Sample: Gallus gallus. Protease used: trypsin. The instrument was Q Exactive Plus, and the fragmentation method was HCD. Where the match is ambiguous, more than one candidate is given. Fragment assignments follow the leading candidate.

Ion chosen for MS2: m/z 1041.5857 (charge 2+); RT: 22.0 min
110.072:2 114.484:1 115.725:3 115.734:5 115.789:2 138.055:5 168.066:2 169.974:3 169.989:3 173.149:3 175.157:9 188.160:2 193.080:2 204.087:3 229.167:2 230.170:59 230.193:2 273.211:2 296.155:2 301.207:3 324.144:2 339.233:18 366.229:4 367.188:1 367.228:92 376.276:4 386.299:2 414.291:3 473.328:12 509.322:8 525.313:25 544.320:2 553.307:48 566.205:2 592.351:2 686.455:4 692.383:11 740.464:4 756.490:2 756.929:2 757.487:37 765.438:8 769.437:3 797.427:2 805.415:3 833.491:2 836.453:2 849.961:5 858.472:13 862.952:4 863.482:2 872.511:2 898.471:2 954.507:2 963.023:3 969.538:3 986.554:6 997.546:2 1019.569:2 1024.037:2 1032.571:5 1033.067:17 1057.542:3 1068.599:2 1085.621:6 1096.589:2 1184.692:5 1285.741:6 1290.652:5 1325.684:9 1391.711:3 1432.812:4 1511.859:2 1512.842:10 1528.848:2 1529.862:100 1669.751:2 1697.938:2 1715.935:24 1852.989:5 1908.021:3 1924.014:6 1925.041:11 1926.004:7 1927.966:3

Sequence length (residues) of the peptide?
14 residues long.

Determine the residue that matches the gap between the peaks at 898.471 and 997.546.
Measured gap 99.075 versus residue mass 99.068: a match to valine (V).

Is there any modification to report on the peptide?
Yes. Modification entry: a TMT 6/10/11-plex tag on the N-terminus and a TMT 6/10/11-plex tag on K14.

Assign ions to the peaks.
y1 +K(tmt) 376.276
y2 +P 473.328
y4 +GR 686.455
y5 +A 757.487
y6 +D 872.511
y7 +N 986.554
y8 +V 1085.621
y9 +V 1184.692
y10 +T 1285.741
y11 +F 1432.812
y12 +P 1529.862
y12++ 765.438
y13 +W 1715.935
y13++ 858.472
b1 +(tmt)-H 367.228
b2 +W 553.307
b4 +PF 797.427
b5 +T 898.471
b6 +V 997.546
b9 +VND 1325.684
b12++ +AGR 805.415
y5-NH3 740.464
y7-NH3 969.538
y8-NH3 1068.599
y12-H2O 1511.859
y12-NH3 1512.842
y12-NH3++ 756.929
y13-H2O 1697.938
y13-NH3++ 849.961
a1 339.233
a2 525.313
a4 769.437
p-H2O++ 1032.571
p-NH3++ 1033.067
Imm-H 110.072
intact tag 230.170

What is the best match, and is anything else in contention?
(tmt)-HWPFTVVNDAGRPK(tmt) (prob. 0.99)

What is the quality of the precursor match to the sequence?
The calculated value is m/z 1041.5861, and the resulting error is -0.4 ppm.

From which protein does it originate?
Heat shock cognate 71 kDa protein (HSPA8, O73885), residues 89 to 102.

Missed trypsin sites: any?
Missed sites: 0.